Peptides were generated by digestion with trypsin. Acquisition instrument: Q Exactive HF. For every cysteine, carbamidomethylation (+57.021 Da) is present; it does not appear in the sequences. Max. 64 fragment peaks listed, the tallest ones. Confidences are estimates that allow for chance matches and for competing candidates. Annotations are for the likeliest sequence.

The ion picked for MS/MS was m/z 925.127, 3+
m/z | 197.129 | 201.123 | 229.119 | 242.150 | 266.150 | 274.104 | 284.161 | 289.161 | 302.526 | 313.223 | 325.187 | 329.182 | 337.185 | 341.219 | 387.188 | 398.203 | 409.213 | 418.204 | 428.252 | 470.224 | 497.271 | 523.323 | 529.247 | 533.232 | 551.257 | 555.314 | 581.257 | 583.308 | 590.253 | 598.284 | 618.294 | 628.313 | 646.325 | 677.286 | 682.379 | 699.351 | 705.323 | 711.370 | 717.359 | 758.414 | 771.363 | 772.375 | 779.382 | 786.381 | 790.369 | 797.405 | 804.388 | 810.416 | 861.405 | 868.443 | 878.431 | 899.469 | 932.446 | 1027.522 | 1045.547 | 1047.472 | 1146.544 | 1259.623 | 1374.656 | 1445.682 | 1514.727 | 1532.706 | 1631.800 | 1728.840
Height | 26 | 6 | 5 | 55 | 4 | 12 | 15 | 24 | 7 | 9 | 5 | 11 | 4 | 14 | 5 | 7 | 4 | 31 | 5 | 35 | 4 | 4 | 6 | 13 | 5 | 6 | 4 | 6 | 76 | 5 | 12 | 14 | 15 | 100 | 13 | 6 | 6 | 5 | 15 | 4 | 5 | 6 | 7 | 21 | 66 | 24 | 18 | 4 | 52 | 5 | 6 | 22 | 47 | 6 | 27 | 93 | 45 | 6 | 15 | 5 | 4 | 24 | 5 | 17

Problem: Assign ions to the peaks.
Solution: y2 +NR = 289.161 | y3 +E = 418.204 | y4 +D = 533.232 | y5 +G = 590.253 | y6 +S = 677.286 | y7 +L = 790.369 | y8 +A = 861.405 | y9 +A = 932.446 | y10 +D = 1047.472 | y11 +V = 1146.544 | y12 +L = 1259.623 | y13 +D = 1374.656 | y14 +A = 1445.682 | y15 +S = 1532.706 | y16 +V = 1631.800 | y17 +P = 1728.840 | b3 +AAV = 242.150 | b4 +V = 341.219 | b5 +S = 428.252 | b7 +SM = 646.325 | b8 +A = 717.359 | b9 +S = 804.388 | b11 +LQ = 1045.547 | b6-H2O = 497.271 | b7-H2O = 628.313 | b8-H2O = 699.351 | b9-H2O = 786.381 | b10-H2O = 899.469 | b11-H2O = 1027.522 | a4 = 313.223 | internal PV = 197.129 | internal SL = 201.123 | internal DL = 229.119 | internal PVS-H2O = 266.150 | internal SAD = 274.104 | internal PVS = 284.161 | internal QPV = 325.187 | internal SLQ = 329.182 | internal SADL = 387.188 | internal PVSAD = 470.224 | internal PVSADL = 583.308

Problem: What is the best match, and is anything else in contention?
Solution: AAVVSSMASLQPVSADLVDAALSGDENR
Match confidence: secure

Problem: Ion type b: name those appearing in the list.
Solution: b3, b4, b5, b7, b8, b9 and b11.

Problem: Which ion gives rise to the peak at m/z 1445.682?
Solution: Ion y14 is the peak at m/z 1445.682: the last 14 residues (ADLVDAALSGDENR), charge 1+.

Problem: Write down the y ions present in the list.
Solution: y2, y3, y4, y5, y6, y7, y8, y9, y10, y11, y12, y13, y14, y15, y16 and y17.

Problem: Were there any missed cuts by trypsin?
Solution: Count: 0.